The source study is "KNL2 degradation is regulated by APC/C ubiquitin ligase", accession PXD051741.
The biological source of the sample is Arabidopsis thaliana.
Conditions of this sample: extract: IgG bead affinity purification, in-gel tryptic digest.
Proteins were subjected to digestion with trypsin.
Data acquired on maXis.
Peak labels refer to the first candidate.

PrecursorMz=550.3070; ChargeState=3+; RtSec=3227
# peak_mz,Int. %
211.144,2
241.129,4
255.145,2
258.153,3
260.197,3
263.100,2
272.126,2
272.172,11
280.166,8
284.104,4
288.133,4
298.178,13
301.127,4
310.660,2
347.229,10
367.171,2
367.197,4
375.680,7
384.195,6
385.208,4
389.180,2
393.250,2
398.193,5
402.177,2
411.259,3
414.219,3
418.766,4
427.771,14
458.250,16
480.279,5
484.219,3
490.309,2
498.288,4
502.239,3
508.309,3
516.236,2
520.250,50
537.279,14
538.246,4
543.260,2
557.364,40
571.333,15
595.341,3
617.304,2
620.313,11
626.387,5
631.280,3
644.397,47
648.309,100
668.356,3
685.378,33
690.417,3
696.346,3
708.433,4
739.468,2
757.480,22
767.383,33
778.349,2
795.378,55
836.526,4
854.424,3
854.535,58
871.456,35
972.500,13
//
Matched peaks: 260.197 y2 +LK, 347.229 y3 +S, 557.364 y5 +PL, 644.397 y6 +S, 757.480 y7 +L, 854.535 y8 +P, 427.771 y8^2, 258.153 b2 +TR, 520.250 b4 +FD, 648.309 b5 +Q, 795.378 b6 +F, 398.193 b6^2, 626.387 y6-H2O, 739.468 y7-H2O, 836.526 y8-H2O, 418.766 y8-H2O^2, 241.129 b2-NH3, 502.239 b4-H2O, 631.280 b5-NH3, 778.349 b6-NH3, 620.313 a5, 767.383 a6, 211.144 PL internal, 280.166 PLS-H2O internal, 298.178 PLS internal, 385.208 SPLS internal, 411.259 LSPL internal, 508.309 PLSPL internal, 595.341 PLSPLS internal
Candidate: TRFDQFPLSPLSLK
Match probability: 99%
Mods: none; Elemental formula: C77H121N19O21; Calculated mass: 1647.8984 Da; Explained intensity: 69%; Backbone bonds with an ion: 9 of 13; Order not shown by the fragments: T1-R2, F3-D4, P10-L11, L13-K14